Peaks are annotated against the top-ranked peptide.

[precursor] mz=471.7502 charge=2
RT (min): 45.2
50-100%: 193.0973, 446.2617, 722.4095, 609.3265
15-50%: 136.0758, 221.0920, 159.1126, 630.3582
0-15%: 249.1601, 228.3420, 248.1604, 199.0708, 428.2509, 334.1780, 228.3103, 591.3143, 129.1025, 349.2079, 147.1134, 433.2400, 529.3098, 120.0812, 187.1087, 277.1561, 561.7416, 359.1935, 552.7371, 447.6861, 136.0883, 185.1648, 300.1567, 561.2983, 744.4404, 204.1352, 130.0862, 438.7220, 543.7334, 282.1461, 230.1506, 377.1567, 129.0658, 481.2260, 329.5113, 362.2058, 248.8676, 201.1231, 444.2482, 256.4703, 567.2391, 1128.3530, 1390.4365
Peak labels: 129.1025 [y1-H2O], 130.0862 [y1-NH3], 136.0758 [imm. Y], 147.1134 [y1], 193.0973 [a2], 221.0920 [b2], 230.1506 [y2-H2O], 248.1604 [y2], 249.1601 [YL-CO internal], 277.1561 [YL internal], 282.1461 [PTT-H2O internal], 300.1567 [PTT internal], 334.1780 [b3], 349.2079 [y3], 428.2509 [y4-H2O], 446.2617 [y4], 591.3143 [y5-H2O], 609.3265 [y5], 722.4095 [y6]
Proposed sequence: GYLYPTTK
ID confidence: 0.99
PTMs: none | Formula: C45H67N9O13 | Mass error: +0.0 ppm | Explained intensity: 74% | Backbone bonds with an ion: 6 of 7 | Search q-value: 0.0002 | Protein match: Serralysin (NCTC10529_01671, A0AAX2J4U5)

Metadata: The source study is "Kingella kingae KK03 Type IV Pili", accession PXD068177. Sample from Kingella kingae PYKK081. Conditions of this sample: strain: KK03; genotype: wild type; material: purified type IV pili; medium: chocolate agar. Proteins were proteolysed with trypsin. MS used: Orbitrap Exploris 480.